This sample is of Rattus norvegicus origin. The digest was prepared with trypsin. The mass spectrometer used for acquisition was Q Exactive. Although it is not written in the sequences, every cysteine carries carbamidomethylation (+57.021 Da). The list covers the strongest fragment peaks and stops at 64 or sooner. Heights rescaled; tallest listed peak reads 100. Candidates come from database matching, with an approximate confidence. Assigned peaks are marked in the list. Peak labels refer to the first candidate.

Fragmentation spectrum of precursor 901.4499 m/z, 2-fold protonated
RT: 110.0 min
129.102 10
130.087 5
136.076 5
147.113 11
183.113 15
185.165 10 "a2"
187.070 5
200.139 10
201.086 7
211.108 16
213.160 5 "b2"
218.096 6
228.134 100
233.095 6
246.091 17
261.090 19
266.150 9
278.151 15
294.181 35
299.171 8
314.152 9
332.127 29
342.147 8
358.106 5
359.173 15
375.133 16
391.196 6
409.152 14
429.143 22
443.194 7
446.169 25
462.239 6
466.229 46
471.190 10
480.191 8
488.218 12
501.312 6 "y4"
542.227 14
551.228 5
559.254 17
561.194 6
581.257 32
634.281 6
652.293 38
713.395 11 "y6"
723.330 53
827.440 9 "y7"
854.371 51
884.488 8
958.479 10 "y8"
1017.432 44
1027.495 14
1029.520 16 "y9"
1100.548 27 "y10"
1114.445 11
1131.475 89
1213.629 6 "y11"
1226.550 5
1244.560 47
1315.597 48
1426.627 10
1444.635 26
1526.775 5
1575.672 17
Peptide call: LVTDCIAAMNPDNVLR
Estimated confidence: 90%
Mods: only the fixed ones; Formula: C75H128N22O25S2; Calculated mass: 1800.8862 Da; Share of listed intensity explained: 8%; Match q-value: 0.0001; Observed mass: 1800.885 Da; Stretches of unproven order: L1-V2, T3-C5, P11-D12, N13-R16
Probably mixed in: LNMEAINYMAADGDFK (2+, m/z 901.91): 147.113 is y1; 228.134 is b2; 294.181 is y2; 359.173 is b3; 466.229 is y4; 488.218 is b4; 559.254 is b5; 581.257 is y5; 652.293 is y6; 723.330 is y7; 854.371 is y8; 1017.432 is y9; 1131.475 is y10; 1244.560 is y11; 1315.597 is y12; 1444.635 is y13